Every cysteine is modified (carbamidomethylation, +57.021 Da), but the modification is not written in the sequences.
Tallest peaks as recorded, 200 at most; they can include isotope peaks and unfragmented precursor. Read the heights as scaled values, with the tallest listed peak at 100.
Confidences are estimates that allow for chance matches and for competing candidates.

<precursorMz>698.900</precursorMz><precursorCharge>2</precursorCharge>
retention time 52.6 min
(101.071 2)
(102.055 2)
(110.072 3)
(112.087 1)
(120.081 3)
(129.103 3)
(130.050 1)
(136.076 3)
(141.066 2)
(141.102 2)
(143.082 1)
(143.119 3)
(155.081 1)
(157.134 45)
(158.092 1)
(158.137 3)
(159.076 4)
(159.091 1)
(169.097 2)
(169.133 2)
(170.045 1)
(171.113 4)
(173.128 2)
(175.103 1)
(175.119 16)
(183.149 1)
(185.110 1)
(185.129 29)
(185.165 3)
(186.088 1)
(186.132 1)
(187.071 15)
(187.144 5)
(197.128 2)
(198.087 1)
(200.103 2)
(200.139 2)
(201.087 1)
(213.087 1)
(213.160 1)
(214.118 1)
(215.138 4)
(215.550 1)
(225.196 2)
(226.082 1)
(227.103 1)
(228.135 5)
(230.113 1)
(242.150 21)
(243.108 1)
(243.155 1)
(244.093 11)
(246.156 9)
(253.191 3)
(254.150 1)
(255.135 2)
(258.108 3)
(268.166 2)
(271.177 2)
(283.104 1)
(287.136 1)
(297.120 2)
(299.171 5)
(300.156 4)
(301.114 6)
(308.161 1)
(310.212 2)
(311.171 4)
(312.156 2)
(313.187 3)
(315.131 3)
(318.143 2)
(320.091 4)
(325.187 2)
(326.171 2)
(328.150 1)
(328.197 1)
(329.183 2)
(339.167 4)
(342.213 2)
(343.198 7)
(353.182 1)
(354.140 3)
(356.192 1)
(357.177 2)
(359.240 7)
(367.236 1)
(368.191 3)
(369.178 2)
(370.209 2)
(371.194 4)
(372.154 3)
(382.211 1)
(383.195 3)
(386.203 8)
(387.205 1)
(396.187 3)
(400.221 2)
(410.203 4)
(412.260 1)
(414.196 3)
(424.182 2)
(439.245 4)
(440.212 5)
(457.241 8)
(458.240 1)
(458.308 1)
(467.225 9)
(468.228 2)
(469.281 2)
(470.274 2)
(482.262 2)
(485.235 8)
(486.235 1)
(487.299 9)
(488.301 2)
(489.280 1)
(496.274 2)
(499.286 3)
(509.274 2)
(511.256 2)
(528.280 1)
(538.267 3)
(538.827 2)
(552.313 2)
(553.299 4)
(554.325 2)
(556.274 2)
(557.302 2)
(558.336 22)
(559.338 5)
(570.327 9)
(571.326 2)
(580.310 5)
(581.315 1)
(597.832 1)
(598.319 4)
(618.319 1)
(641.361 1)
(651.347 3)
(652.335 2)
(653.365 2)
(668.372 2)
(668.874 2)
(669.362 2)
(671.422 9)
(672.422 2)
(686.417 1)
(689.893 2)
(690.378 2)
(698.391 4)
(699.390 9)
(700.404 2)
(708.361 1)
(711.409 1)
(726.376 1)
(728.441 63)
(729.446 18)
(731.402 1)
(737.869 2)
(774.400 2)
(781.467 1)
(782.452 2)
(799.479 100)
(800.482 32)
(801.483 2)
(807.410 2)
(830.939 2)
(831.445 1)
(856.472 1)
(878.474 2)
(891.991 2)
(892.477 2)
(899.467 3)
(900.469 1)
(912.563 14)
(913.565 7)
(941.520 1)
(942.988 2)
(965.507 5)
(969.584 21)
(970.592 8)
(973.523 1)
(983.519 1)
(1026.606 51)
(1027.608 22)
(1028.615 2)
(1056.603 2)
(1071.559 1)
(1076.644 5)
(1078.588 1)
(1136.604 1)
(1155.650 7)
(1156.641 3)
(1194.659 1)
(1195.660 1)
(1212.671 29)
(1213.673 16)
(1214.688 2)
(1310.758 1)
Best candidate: ALGEGGIAGLAQIAR
Est. probability: 99%
Modifications: none
Formula: C60H105N19O19
Calculated monoisotopic mass: 1395.7834 Da
Share of listed intensity explained: 75%
Protein: Tellurium resistance protein (terE, Q0RNC4)
Taxon: Frankia alni
Neutral mass: 1395.785 Da
Fragment assignments: immonium Q (101.071), immonium E (102.055), immonium R-NH3 (112.087), int(LG-CO) (143.119), a2 (157.134), y1-NH3 (158.092), a2 iso1 (158.137), int(GE-CO) (159.076), int(LG) (171.113), y1 (175.119), b2 (185.129), b2 iso1 (186.132), int(GE) (187.071), int(AQ) (200.103), int(GEG-H2O) (226.082), int(GGI) (228.135), b3 (242.150), b3 iso1 (243.155), int(GEG) (244.093), y2 (246.156), int(GGIA) (299.171), int(LGE) (300.156), int(GEGG) (301.114), int(LAQ) (313.187), y3-NH3 (342.213), a4 (343.198), b4-H2O (353.182), int(LGEG) (357.177), y3 (359.240), int(GLAQ) (370.209), b4 (371.194), b5-H2O (410.203), a6 (457.241), a6 iso1 (458.240), b6-H2O (467.225), b6-H2O iso1 (468.228), y4-NH3 (470.274), b6 (485.235), b6 iso1 (486.235), y4 (487.299), y4 iso1 (488.301), y5 (558.336), y5 iso1 (559.338), a7 (570.327), a7 iso1 (571.326), b7-H2O (580.310), b7-H2O iso1 (581.315), y13-H2O^2 (597.832), b7 (598.319), a8 (641.361), b8-H2O (651.347), b8 (669.362), y6 (671.422), y6 iso1 (672.422), precursor-H2O^2 (689.893), b9-H2O (708.361), y7-NH3 (711.409), b9 (726.376), y7 (728.441), y7 iso1 (729.446), y8-NH3 (782.452), y8 (799.479), y8 iso1 (800.482), y8 iso2 (801.483), y9 (912.563), y9 iso1 (913.565), y10 (969.584), y10 iso1 (970.592), y11 (1026.606), y11 iso1 (1027.608), y11 iso2 (1028.615), y12 (1155.650), y13-H2O (1194.659), y13-H2O iso1 (1195.660), y13 (1212.671), y13 iso1 (1213.673)

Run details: Sample from Frankia alni ACN14a. Conditions of this sample: strain: ACN14a. Protease: trypsin. Analysis was carried out on Q Exactive.